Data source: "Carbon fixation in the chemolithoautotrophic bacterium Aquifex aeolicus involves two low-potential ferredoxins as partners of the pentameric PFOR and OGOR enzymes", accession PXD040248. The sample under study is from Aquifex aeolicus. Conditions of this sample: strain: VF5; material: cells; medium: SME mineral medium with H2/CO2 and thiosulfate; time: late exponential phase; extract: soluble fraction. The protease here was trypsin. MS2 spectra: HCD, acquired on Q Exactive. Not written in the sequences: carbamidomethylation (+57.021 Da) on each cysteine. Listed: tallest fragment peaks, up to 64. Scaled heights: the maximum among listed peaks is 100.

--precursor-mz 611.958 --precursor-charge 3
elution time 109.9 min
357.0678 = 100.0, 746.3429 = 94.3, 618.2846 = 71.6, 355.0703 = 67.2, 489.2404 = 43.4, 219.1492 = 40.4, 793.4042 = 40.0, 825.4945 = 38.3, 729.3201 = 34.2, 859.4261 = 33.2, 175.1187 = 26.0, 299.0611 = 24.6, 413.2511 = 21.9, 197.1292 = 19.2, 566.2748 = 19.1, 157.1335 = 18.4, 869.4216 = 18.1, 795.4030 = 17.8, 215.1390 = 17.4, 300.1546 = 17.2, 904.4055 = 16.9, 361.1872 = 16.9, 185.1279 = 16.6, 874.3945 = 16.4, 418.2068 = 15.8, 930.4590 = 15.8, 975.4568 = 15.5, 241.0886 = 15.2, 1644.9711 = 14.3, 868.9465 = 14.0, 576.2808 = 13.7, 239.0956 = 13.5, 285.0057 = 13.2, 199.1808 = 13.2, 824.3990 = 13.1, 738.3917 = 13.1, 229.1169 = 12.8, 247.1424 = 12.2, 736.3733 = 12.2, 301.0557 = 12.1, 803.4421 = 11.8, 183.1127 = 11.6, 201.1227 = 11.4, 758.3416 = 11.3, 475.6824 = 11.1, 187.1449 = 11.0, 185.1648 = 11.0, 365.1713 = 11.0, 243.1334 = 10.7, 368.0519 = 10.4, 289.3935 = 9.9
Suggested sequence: FVNVDAEEALQEANER
Estimated confidence: confident, 99%
Modified residues: none
Chemical formula: C77H120N22O30
Intensity explained: 37%
Cleavages seen: 9 of 15
Protein: Nucleoside triphosphate pyrophosphohydrolase (aq_342, O66673)
Species: Aquifex aeolicus
Observed mass: 1832.852 Da
Fragment annotation:
357.0678 = 100.0 none, 746.3429 = 94.3 y6, 618.2846 = 71.6 y5, 355.0703 = 67.2 none, 489.2404 = 43.4 y4, 219.1492 = 40.4 a2, 793.4042 = 40.0 none, 825.4945 = 38.3 none, 729.3201 = 34.2 y6-NH3, 859.4261 = 33.2 y7, 175.1187 = 26.0 y1, 299.0611 = 24.6 none, 413.2511 = 21.9 none, 197.1292 = 19.2 none, 566.2748 = 19.1 none, 157.1335 = 18.4 none, 869.4216 = 18.1 none, 795.4030 = 17.8 none, 215.1390 = 17.4 none, 300.1546 = 17.2 none, 904.4055 = 16.9 b8, 361.1872 = 16.9 b3, 185.1279 = 16.6 none, 874.3945 = 16.4 none, 418.2068 = 15.8 y3, 930.4590 = 15.8 y8, 975.4568 = 15.5 none, 241.0886 = 15.2 none, 1644.9711 = 14.3 none, 868.9465 = 14.0 none, 576.2808 = 13.7 none, 239.0956 = 13.5 none, 285.0057 = 13.2 none, 199.1808 = 13.2 none, 824.3990 = 13.1 none, 738.3917 = 13.1 none, 229.1169 = 12.8 none, 247.1424 = 12.2 b2, 736.3733 = 12.2 none, 301.0557 = 12.1 none, 803.4421 = 11.8 none, 183.1127 = 11.6 none, 201.1227 = 11.4 none, 758.3416 = 11.3 b7-NH3, 475.6824 = 11.1 none, 187.1449 = 11.0 none, 185.1648 = 11.0 none, 365.1713 = 11.0 none, 243.1334 = 10.7 none, 368.0519 = 10.4 none, 289.3935 = 9.9 none